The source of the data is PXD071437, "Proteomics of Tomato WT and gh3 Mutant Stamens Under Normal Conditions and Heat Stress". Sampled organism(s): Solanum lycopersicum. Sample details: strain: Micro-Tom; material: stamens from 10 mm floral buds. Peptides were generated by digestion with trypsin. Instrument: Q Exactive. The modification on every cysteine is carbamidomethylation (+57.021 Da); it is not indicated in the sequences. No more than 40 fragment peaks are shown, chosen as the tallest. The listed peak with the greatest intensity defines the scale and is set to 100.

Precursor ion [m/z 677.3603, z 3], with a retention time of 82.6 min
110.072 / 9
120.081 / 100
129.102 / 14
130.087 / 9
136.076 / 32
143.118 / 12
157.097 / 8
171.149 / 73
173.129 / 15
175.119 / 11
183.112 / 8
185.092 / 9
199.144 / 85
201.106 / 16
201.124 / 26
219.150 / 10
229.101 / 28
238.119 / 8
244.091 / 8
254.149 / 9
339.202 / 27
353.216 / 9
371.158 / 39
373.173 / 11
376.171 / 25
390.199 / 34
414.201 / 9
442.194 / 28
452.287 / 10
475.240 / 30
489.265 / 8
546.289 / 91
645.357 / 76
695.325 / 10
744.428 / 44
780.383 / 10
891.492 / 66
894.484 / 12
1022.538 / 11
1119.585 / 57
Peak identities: 390.199 y3; 489.265 y4; 546.289 y5; 645.357 y6; 744.428 y7; 891.492 y8; 1022.538 y9; 1119.585 y10; 199.144 b2; 129.102 y1-H2O; 130.087 y1-NH3; 373.173 y3-NH3; 452.287 b5-H2O; 171.149 a2; 157.097 int VG; 173.129 int IS-CO; 183.112 int IS-H2O; 185.092 int PS; 201.106 int PM-CO; 201.124 int IS; 229.101 int PM; 244.091 int NE; 371.158 int PSAD; 376.171 int PMF; 442.194 int PSADA; 475.240 int PMFV; 120.081 imm F
Likeliest peptide: VVISAPSADAPMFVVGVNEK (90%)
Modified residues: none; Monoisotopic mass: 2029.0554 Da; Precursor mass error: +1.8 ppm; Share of listed intensity explained: 85%; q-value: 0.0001; Protein match: Glyceraldehyde-3-phosphate dehydrogenase, cytosolic (A0A3Q7IB19); Location: 707-726; Neutral mass: 2029.059 Da